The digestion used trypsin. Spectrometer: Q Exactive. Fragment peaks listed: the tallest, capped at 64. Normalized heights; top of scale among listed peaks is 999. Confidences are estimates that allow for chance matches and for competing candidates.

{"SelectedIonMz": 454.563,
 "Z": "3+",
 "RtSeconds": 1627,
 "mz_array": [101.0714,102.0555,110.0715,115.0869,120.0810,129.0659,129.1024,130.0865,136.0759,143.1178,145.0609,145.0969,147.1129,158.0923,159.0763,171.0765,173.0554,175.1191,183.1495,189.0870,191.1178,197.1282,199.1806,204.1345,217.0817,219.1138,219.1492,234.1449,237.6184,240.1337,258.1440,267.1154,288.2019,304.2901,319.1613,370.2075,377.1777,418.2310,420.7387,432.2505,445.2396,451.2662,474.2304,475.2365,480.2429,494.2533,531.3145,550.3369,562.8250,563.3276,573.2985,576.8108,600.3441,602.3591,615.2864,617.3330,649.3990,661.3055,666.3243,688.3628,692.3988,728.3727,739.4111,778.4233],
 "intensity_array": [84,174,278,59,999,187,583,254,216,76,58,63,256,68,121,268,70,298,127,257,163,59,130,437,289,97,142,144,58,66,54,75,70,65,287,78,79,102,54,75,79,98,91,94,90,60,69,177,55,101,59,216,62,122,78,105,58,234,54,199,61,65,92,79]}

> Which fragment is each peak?
y1 +K 147.1129
y2 +G 204.1345
y3 +N[+0.9840] 319.1613
y4 +V 418.2310
y5 +L 531.3145
y7 +HA 739.4111
y7++ 370.2075
y11++ 573.2985
b2 +TD 217.0817
y1-H2O 129.1024
y1-NH3 130.0865
a2 189.0870
imm. H 110.0715
imm. F 120.0810

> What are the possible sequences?
TDTGTFHALVN[+0.9840]GK, probability 0.99

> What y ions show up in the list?
y1, y2, y3, y4, y5, y7 and y11.

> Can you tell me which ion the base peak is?
The ion observed at m/z 120.0810 is imm. F. It represents the immonium ion of phenylalanine.